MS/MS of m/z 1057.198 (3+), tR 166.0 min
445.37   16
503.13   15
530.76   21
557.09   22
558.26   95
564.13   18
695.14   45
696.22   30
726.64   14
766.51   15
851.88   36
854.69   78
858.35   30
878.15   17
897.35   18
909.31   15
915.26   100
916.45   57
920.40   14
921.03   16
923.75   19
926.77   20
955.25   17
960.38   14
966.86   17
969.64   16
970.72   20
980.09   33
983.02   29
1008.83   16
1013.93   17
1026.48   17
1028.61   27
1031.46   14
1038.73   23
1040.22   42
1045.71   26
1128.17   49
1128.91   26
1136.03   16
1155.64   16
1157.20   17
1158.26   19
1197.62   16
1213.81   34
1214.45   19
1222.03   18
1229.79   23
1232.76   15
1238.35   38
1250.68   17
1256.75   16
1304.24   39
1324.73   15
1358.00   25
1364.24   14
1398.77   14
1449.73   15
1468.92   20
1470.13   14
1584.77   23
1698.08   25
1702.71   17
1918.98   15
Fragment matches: {"564.13": "y(4)", "695.14": "y(5)", "858.35": "y(6)", "1028.61": "y(8)", "851.88": "y(15)++", "445.37": "b(3)", "558.26": "b(4)", "854.69": "b(7)", "1256.75": "b(10)", "1468.92": "b(12)", "1128.17": "b(20)++", "1238.35": "b(22)++", "897.35": "y(7)-H2O", "915.26": "y(7) or b(16)++", "1213.81": "y(10) or y(21)-H2O++"}
Proposed sequence: [+229.1629]-TGGIPAQPW[+3.9949]DIVGAMTQGQIGYMFQNR (0.35)
Observed mass: 3168.572 Da

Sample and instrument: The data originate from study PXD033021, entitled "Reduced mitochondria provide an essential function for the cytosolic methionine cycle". Organism of origin: Paratrimastix pyriformis. The study maps the subcellular proteome of the free-living anaerobic flagellate Paratrimastix pyriformis, which has reduced mitochondria, using LOPIT. Differential centrifugation fractions were TMT-labelled, pooled into one multiplex and split into high-pH reversed-phase fractions, to assign proteins to organelles including those of one-carbon folate metabolism. Conditions of this sample: material: cells; tmt channels: differential centrifugation subcellular fractions (LOPIT). The digest was prepared with trypsin. Measured on Orbitrap Fusion (CID). MS2 resolution: low (0.5 m/z tolerance).